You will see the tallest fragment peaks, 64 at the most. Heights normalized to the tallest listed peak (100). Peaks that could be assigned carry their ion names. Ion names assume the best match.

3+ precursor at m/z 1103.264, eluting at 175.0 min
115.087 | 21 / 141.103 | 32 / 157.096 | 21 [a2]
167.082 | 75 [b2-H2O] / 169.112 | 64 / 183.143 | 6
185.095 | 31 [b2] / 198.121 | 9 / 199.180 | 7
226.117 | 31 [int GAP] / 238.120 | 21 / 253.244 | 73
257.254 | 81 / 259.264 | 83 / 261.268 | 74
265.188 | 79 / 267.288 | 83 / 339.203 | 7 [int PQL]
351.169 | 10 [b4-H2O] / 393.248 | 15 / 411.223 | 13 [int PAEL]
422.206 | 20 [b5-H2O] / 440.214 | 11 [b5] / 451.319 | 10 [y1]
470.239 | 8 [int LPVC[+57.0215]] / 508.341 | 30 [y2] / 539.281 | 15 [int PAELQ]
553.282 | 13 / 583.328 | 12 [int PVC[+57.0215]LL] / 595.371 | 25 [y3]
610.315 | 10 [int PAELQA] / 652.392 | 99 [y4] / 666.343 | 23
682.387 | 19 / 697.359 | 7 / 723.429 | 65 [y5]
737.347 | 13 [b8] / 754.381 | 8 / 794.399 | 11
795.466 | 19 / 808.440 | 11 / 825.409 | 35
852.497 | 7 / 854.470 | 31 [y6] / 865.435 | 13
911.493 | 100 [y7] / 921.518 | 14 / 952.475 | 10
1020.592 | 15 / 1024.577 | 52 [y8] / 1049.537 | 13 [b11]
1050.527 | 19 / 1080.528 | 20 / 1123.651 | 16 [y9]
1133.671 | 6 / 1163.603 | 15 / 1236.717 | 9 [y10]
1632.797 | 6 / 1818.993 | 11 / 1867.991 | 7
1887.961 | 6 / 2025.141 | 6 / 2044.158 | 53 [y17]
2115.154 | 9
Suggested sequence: [+42.0106]-AAPSAPAELQASGAPQLPVC[+57.0215]LLVLGMAGSGK[+304.2071]
Probability correct: 99%
Could also be: n/a
Elemental formula: C139[13C]7H244N36[15N]2O44S2
Monoisotopic mass: 3306.7641 Da
Intensity explained: 45%
Bond coverage: 15 of 30
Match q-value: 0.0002
Protein: GPN-loop GTPase (Gpn1, G3GW97)
Position in protein: 2-32
Residues whose order the peaks leave open: A1-A2, P3-A5, P6-E8, L9-A11, S12-A14, P15-L21

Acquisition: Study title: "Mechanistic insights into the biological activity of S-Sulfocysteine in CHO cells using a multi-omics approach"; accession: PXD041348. Origin (species): Cricetulus griseus. Experimental condition: run type: fraction series; strain: CHO-K1 GS; material: cells; extract: tryptic peptides, high pH reversed-phase fraction; fraction: fraction 4. enzyme=trypsin. Acquisition instrument: timsTOF Pro.